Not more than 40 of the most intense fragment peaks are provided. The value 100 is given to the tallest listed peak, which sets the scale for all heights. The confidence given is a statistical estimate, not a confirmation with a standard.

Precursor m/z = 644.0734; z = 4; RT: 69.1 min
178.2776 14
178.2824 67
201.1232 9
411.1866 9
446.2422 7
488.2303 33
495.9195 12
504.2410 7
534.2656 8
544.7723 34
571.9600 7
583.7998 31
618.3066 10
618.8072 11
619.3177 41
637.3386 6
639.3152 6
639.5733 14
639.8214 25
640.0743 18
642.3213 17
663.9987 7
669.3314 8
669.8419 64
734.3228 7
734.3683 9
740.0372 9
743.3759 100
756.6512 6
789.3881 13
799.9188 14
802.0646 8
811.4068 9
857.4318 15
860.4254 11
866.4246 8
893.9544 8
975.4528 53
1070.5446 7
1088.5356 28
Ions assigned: y4 at 504.2410, y7 at 811.4068, y9++ at 534.2656, y10++ at 583.7998, y11++ at 619.3177, y12++ at 669.8419, y13++ at 743.3759, y13+++ at 495.9195, y14++ at 799.9188, y15++ at 857.4318, y15+++ at 571.9600, b6 at 642.3213, b7 at 789.3881, b8 at 860.4254, b9 at 975.4528, b9++ at 488.2303, b10 at 1088.5356, b10++ at 544.7723, b11++ at 618.3066, y13-H2O++ at 734.3683, a2 at 201.1232, precursor-H2O++++ at 639.5733, precursor-NH3++++ at 639.8214, b11++ 13C at 618.8072, precursor-NH3++++ 13C at 640.0743
ID: VERDAAFADIFTAVQQHAVEAER 0.99
Chemical formula: C112H173N33O37
Calculated mass: 2572.2670 Da
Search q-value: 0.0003
Protein match: Surfactin synthase subunit 2 (srfAB, Q04747)
Protein positions: 305-327
Order taken from the database: V1-A6, H17-V19, E20-R23

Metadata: Species sampled: Bacillus subtilis subsp. subtilis str. 168. Recorded for this sample: strain: 168; material: cells, soluble proteome; treatment: in-cell crosslinking with DSSO; extract: crosslinked peptides enriched by cation exchange and size exclusion chromatography. The enzyme used for digestion was trypsin. The spectra were recorded on Orbitrap Fusion Lumos.